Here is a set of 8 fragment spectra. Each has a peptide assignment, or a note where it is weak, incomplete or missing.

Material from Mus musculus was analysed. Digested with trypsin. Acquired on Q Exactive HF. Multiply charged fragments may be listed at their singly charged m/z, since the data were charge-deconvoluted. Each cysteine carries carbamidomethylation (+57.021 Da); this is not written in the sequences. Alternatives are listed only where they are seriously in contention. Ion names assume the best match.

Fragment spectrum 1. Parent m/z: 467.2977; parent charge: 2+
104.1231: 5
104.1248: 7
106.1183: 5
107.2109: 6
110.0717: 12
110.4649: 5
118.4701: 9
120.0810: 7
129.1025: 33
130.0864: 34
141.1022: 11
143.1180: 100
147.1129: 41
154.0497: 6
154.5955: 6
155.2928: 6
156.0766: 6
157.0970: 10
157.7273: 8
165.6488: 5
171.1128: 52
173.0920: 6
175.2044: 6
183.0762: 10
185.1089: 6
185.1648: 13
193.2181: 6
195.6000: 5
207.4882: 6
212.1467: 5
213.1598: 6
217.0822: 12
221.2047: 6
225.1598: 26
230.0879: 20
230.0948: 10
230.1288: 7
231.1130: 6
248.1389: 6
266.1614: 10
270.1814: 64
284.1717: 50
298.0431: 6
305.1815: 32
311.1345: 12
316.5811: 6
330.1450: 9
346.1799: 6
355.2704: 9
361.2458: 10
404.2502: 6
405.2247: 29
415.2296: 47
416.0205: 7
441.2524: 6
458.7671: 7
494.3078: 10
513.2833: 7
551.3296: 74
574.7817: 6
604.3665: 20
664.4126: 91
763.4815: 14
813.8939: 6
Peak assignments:
y1 +K	147.11
y2 +H	284.17
y4 +PI	494.31
y5 +G	551.33
y6 +L	664.41
y7 +V	763.48
b2 +GL	171.11
b3 +V	270.18
y1-H2O	129.10
y1-NH3	130.09
y2-H2O	266.16
a2	143.12
int. LV-CO	185.16
int. LV	213.16
int. GPIH	405.22
immonium H	110.07
Ranked matches:
1. GLVLGPIHK (confidence 95%)

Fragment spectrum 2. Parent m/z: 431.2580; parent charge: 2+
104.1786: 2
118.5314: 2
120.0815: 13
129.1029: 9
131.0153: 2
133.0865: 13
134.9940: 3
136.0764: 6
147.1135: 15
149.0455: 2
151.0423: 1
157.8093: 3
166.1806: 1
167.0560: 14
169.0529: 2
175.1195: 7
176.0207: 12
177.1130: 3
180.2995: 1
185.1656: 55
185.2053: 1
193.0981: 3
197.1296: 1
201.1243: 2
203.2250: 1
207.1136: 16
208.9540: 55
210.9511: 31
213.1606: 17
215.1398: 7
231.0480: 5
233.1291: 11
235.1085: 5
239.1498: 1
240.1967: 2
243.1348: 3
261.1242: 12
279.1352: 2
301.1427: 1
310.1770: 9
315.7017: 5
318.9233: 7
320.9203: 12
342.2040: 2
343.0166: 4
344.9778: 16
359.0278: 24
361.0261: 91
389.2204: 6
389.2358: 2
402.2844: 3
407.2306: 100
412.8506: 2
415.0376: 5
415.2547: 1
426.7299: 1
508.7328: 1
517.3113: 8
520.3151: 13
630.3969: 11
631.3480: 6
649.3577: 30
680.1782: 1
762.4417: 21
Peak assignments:
y1 +K	147.11
y2 +Y	310.18
y3 +P	407.23
y4 +I	520.32
y5 +E	649.36
b2 +IV	213.16
b3 +E	342.20
y1-H2O	129.10
y3-H2O	389.22
y5-H2O	631.35
a2	185.17
immonium Y	136.08
Ranked matches:
1. IVEIPYK (confidence 85%)
2. other (confidence 15%)

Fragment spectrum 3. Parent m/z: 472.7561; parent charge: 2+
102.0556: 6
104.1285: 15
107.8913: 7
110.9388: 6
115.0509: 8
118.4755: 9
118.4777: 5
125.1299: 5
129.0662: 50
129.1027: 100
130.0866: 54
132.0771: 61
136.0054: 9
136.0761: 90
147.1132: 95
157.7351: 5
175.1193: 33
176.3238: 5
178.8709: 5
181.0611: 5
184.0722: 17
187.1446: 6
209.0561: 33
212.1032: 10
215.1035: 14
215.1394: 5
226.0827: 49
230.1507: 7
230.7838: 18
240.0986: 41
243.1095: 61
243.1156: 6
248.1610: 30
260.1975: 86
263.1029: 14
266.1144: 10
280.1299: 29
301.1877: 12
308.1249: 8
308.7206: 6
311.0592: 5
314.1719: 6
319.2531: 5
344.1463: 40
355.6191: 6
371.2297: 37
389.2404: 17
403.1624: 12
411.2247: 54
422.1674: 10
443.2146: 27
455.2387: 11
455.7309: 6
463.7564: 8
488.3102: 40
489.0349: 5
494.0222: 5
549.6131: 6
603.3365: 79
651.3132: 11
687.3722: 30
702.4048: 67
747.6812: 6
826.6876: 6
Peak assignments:
y1 +K	147.11
y2 +I	260.20
y3 +E	389.24
y4 +V	488.31
y5 +D	603.34
y6 +V	702.40
b2 +NQ	243.11
y1-H2O	129.10
y1-NH3	130.09
y3-H2O	371.23
b2-NH3	226.08
p-H2O++	463.76
int. VDV	314.17
int. DVE	344.15
int. VDVE	443.21
immonium E	102.06
Ranked matches:
1. NQVDVEIK (confidence 98%)

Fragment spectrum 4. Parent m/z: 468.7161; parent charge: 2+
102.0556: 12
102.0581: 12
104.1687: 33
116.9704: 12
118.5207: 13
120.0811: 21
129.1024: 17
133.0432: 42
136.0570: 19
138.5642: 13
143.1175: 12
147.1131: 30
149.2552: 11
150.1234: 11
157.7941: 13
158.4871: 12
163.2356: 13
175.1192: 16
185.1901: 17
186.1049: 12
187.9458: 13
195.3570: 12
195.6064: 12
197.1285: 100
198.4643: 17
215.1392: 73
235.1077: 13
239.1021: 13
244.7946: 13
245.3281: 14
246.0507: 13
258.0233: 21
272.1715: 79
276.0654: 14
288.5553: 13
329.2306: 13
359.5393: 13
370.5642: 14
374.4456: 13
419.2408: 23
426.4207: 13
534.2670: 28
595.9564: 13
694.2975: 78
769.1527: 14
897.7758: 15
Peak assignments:
y1 +R	175.12
y2 +P	272.17
y3 +F	419.24
y4 +D	534.27
y5 +C	694.30
a1	102.06
a2	215.14
immonium F	120.08
immonium C(cam)	133.04
Ranked matches:
1. EICDFPR (confidence 90%)

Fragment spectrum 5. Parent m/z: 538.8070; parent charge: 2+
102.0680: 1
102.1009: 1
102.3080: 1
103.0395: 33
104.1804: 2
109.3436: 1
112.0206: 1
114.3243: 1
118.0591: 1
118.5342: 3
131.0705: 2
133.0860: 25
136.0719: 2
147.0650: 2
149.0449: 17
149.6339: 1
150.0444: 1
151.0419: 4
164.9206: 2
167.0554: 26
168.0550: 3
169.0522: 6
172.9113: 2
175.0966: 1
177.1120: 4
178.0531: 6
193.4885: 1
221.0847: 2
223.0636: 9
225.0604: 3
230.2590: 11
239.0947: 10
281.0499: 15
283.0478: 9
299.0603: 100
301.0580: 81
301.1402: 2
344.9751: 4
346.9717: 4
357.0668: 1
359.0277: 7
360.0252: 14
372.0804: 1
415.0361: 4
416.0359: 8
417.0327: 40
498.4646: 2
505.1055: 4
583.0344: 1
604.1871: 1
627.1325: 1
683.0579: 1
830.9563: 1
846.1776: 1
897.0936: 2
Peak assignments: none made
Ranked matches: no peptide assigned

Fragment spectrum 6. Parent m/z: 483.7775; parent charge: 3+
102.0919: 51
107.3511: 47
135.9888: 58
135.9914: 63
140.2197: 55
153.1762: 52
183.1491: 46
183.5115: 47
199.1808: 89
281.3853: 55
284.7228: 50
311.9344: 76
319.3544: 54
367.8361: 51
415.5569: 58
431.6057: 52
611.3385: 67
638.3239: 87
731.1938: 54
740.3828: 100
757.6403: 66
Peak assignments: none made
Ranked matches: not identified

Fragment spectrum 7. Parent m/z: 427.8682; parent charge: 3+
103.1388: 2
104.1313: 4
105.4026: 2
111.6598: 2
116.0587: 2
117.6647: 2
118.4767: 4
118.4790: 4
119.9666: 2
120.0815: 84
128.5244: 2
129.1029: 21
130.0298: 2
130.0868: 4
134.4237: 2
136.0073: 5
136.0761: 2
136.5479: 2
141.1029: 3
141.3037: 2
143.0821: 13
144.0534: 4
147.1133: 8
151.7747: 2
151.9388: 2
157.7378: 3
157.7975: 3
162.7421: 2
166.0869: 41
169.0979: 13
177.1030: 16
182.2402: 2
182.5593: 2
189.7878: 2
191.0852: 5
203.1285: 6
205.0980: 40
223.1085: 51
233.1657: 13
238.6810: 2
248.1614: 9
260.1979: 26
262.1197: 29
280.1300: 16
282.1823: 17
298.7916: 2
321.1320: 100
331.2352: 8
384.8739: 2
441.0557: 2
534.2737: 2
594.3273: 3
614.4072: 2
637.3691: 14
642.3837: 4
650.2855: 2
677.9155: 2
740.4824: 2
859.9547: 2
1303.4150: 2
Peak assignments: none made
Ranked matches: unknown

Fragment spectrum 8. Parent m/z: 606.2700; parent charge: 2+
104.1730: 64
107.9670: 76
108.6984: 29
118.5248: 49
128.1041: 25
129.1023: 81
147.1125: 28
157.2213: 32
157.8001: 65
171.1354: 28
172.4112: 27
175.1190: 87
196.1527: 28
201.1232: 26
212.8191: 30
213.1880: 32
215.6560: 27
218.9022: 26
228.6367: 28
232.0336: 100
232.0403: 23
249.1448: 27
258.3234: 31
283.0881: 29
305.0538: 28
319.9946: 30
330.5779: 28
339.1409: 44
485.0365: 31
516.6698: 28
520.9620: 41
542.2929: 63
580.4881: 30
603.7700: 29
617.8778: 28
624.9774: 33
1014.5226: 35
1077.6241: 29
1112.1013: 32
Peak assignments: none made
Ranked matches: not identified